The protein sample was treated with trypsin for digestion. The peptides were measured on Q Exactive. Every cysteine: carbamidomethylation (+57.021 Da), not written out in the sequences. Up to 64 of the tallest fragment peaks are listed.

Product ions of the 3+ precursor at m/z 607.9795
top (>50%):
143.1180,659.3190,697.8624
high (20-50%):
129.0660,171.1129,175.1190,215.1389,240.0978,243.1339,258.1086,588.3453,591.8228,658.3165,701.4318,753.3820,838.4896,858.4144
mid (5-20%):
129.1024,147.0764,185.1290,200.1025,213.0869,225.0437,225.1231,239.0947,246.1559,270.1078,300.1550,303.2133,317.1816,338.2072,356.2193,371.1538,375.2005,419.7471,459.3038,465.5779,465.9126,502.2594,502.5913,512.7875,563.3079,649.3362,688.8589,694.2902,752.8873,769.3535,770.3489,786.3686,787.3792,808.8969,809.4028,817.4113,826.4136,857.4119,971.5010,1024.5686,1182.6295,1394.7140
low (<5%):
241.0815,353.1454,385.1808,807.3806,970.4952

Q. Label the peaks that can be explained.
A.
697.86: y12++
143.12: a2
171.11: b2
591.82: y10++
753.38: y13-NH3++
175.12: y1
240.10: internal EQ-H2O
838.49: y7
701.43: y6
243.13: internal IE
215.14: internal IE-CO
588.35: y5
258.11: internal EQ
459.30: y4
649.34: y11++
752.89: y13-H2O++
817.41: y14-H2O++
1024.57: y8
688.86: y12-H2O++
300.16: b3
1394.71: y12
694.29: internal PDGTWH
419.75: y7++
1182.63: y10
213.09: internal PD
371.15: internal PDGT
826.41: y14++
225.12: internal IE-H2O
270.11: internal PDG
512.79: y8++
563.31: y9++
303.21: y2

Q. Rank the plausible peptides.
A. AVEQPDGTWHIEGVKR
Certainty: 0.99

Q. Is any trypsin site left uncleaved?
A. Missed cleavages: 1; C-terminal to K15.